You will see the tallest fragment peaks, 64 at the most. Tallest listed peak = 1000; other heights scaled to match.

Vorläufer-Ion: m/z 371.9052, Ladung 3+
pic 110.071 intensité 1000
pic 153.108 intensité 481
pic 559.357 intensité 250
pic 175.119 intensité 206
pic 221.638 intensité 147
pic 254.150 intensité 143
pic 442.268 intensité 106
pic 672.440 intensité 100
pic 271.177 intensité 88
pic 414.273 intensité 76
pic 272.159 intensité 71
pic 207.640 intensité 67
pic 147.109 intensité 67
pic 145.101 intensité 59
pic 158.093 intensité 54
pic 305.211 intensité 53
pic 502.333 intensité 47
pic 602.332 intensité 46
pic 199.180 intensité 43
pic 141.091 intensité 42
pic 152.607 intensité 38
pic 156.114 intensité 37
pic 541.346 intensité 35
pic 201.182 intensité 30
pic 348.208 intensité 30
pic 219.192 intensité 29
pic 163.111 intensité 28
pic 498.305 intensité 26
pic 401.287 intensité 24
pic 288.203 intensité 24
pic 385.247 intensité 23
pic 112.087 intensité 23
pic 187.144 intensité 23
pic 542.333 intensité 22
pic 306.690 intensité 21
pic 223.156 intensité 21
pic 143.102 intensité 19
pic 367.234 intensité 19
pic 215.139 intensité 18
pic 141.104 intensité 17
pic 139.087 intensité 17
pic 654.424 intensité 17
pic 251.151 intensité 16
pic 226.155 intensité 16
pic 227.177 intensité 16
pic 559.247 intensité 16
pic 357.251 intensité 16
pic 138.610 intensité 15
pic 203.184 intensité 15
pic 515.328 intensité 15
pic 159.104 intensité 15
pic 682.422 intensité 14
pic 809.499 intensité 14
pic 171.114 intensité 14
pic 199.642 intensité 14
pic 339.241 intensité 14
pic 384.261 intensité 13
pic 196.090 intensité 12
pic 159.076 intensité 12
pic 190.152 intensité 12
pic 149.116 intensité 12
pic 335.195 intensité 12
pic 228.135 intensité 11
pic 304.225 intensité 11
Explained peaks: imm H = 110.071, imm R-NH3 = 112.087, y1-NH3+ = 158.093, internal GT = 159.076, internal LG = 171.114, y1+ = 175.119, internal TL-CO = 187.144, internal LL-CO = 199.180, internal TL = 215.139, b1++ = 221.638, internal LL = 227.177, internal LGT-H2O = 254.150, y2-NH3+ = 271.177, internal LGT = 272.159, y2+ = 288.203, tag ion = 305.211, b3++ = 306.690, b4-H2O++ = 348.208, y3-NH3+ = 384.261, internal LGTL = 385.247, y3+ = 401.287, a1+ = 414.273, b1+ = 442.268, y4+ = 502.333, y5-H2O+ = 541.346, y5-NH3+ = 542.333, y5+ = 559.357, y6-H2O+ = 654.424, y6+ = 672.440
Shortlist:
1) [iTRAQ8plex]-HLGTLLR (prob. 99%)
Mods: an iTRAQ 8-plex tag on the N-terminus
Theoretical neutral mass: 1112.6973 Da
Intensity explained: 68%
Bonds covered: 6 of 6
Measured neutral mass: 1112.694 Da

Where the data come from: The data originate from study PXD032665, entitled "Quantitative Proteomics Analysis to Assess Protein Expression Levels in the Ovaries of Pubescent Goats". Sample species: Capra hircus. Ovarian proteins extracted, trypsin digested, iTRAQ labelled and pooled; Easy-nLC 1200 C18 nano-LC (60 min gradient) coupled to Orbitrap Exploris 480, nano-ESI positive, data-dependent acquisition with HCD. Experimental condition: strain: Anhui white goat; material: ovary; itraq mix: prepubertal and pubertal ovaries. Protease for the digest: trypsin.